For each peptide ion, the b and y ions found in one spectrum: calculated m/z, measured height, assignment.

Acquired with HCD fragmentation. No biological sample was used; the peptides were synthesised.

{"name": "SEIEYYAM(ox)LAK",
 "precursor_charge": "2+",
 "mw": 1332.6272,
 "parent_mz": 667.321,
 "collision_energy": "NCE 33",
 "peak_mz": [147.113, 217.082, 218.150, 330.166, 331.234, 459.209, 478.269, 549.307, 712.370, 785.335, 875.433, 1004.476, 1117.560],
 "rel": [14, 100, 8, 17, 11, 8, 13, 21, 30, 2, 48, 36, 16],
 "ann": ["y1", "b2", "y2", "b3", "y3", "b4", "y4", "y5", "y6", "b6", "y7", "y8", "y9"]}

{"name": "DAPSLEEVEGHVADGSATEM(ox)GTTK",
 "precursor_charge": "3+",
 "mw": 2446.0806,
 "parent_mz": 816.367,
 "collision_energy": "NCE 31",
 "peak_mz": [147.113, 187.071, 248.160, 277.136, 284.124, 349.208, 371.156, 406.230, 553.265, 592.759, 613.283, 632.296, 667.815, 682.308, 725.328, 739.333, 742.325, 753.839, 783.355, 841.394, 853.388, 854.392, 883.397, 917.910, 941.424, 982.431, 998.446, 1038.973, 1082.489, 1100.471, 1113.473, 1131.016, 1164.517, 1184.510, 1283.578, 1506.671, 1606.701],
 "rel": [69, 65, 14, 2, 24, 4, 7, 23, 20, 10, 4, 44, 18, 14, 10, 42, 28, 14, 100, 20, 30, 30, 5, 24, 14, 90, 27, 75, 24, 5, 65, 54, 7, 61, 41, 2, 20],
 "ann": ["y1", "b2", "y2", "y5++", "b3", "y3", "b4", "y4", "y5", "y12++", "b6", "b12++", "b13++", "y6", "b14++", "y15++", "b7", "b15++", "y7", "b8", "y17++", "y8", "b18++", "y18++", "y9", "y19++", "y10", "y20++", "y21++", "b22++", "y11", "y22++", "b11", "y12", "y13", "b15", "y16"]}

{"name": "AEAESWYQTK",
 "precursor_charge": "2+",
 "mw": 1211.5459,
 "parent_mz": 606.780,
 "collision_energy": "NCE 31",
 "peak_mz": [147.113, 201.087, 248.160, 272.124, 363.184, 376.219, 401.167, 406.701, 471.222, 488.199, 539.282, 725.362, 812.394, 941.436, 965.400, 1012.473, 1141.516],
 "rel": [11, 100, 16, 24, 1, 15, 4, 1, 1, 1, 25, 17, 43, 17, 1, 48, 1],
 "ann": ["y1", "b2", "y2", "b3", "y5++", "y3", "b4", "y6++", "y7++", "b5", "y4", "y5", "y6", "y7", "b8", "y8", "y9"]}

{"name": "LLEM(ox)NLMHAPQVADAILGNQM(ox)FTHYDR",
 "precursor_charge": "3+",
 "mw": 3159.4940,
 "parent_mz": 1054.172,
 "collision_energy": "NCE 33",
 "peak_mz": [175.119, 227.175, 356.218, 453.209, 590.268, 790.384, 1069.517, 1397.627],
 "rel": [100, 59, 54, 30, 41, 27, 32, 39],
 "ann": ["y1", "b2", "b3", "y3", "y4", "b14++", "b9", "y11"]}

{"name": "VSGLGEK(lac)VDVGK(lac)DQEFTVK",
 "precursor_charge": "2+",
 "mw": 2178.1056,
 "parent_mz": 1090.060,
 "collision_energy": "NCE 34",
 "peak_mz": [147.113, 244.129, 246.181, 347.229, 357.213, 494.297, 543.277, 623.340, 743.393, 751.398, 866.425, 957.489, 1123.563, 1222.631, 1337.658, 1436.727],
 "rel": [42, 35, 23, 48, 19, 58, 19, 21, 28, 37, 34, 13, 100, 35, 67, 49],
 "ann": ["y1", "b3", "y2", "y3", "b4", "y4", "b6", "y5", "b7", "y6", "y7", "b9", "y9", "y10", "y11", "y12"]}

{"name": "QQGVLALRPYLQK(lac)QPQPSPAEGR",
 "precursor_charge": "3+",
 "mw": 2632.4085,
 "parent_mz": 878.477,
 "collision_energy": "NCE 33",
 "peak_mz": [175.119, 232.140, 257.124, 265.140, 361.183, 413.214, 469.738, 529.273, 616.305, 684.393, 713.358, 784.451, 841.416, 938.469, 962.505, 1019.047, 1054.566, 1066.528, 1111.108, 1160.642, 1189.153, 1239.721, 1266.644, 1367.779, 1567.896, 1695.954],
 "rel": [10, 13, 8, 2, 2, 3, 7, 9, 3, 3, 63, 4, 5, 100, 6, 11, 18, 7, 26, 8, 43, 3, 5, 12, 4, 4],
 "ann": ["y1", "y2", "b2", "y5++", "y3", "b4", "y9++", "y5", "y6", "b12++", "y7", "b13++", "y8", "y9", "y16++", "y17++", "y18++", "y10", "y19++", "y20++", "y21++", "b11", "y11", "b12", "b13", "b14"]}